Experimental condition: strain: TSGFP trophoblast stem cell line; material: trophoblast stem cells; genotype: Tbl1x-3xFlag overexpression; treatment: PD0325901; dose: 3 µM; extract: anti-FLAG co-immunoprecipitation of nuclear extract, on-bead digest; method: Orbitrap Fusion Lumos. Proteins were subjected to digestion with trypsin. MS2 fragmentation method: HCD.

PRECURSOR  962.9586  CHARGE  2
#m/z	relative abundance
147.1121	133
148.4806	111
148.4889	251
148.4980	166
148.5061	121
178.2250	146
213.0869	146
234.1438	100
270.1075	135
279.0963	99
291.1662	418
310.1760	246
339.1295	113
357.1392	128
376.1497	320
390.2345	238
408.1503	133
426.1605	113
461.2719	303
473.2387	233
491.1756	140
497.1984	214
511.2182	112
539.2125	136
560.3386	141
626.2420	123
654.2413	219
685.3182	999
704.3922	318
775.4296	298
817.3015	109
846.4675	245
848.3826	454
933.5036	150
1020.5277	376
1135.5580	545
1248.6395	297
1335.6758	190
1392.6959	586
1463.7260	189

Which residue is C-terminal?
K (lysine).

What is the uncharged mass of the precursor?
Computed: 1923.903 Da. Method: (m/z − 1.00728) × 2.

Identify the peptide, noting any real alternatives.
EGTSSAGSLDSSAAGSVAVGSK (0.99)

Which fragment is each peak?
147.11 y1 | 234.14 y2 | 291.17 y3 | 390.23 y4 | 461.27 y5 | 560.34 y6 | 704.39 y8 | 775.43 y9 | 846.47 y10 | 933.50 y11 | 1020.53 y12 | 1135.56 y13 | 1248.64 y14 | 1335.68 y15 | 1392.70 y16 | 1463.73 y17 | 270.11 b3-H2O | 357.14 b4-H2O

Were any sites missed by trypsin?
There are none.

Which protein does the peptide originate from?
Zinc finger BED domain-containing protein 6 (Zbed6, D2EAC2), residues 837 to 858.

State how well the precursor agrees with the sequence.
Error +0.3 ppm vs. calculated m/z 962.9583.